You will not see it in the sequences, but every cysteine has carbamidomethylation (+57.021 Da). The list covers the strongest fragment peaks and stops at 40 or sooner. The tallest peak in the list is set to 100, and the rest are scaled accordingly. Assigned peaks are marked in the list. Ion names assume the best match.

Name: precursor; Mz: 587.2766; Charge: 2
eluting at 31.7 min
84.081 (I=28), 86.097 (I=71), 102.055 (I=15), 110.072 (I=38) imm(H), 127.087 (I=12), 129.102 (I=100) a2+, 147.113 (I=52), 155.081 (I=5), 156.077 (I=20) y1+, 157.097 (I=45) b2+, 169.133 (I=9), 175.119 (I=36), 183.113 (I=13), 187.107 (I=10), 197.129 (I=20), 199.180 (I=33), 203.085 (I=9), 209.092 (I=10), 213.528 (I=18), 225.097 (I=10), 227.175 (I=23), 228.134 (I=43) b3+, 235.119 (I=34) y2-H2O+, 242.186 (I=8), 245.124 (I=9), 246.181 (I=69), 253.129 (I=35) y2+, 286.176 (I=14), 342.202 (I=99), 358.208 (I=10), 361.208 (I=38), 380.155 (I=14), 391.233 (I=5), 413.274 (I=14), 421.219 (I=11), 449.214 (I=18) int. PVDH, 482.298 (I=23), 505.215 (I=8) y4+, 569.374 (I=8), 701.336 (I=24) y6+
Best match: GVAMNPVDHPH
Posterior probability: 0.99
Modified residues: none | Molecular formula: C50H76N16O15S | Mass error: -0.9 ppm | Share of listed intensity explained: 34% | Neutral mass: 1172.539 Da | Specificity: one end was not made by the enzyme | Residues whose order the peaks leave open: G1-V2, M4-N5, P6-V7, D8-H9

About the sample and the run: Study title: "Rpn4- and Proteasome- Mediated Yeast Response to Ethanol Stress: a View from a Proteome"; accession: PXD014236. Species of origin: Saccharomyces cerevisiae. Experimental condition: medium: YPD. Proteolytic enzyme: trypsin. Instrument = Q Exactive HF.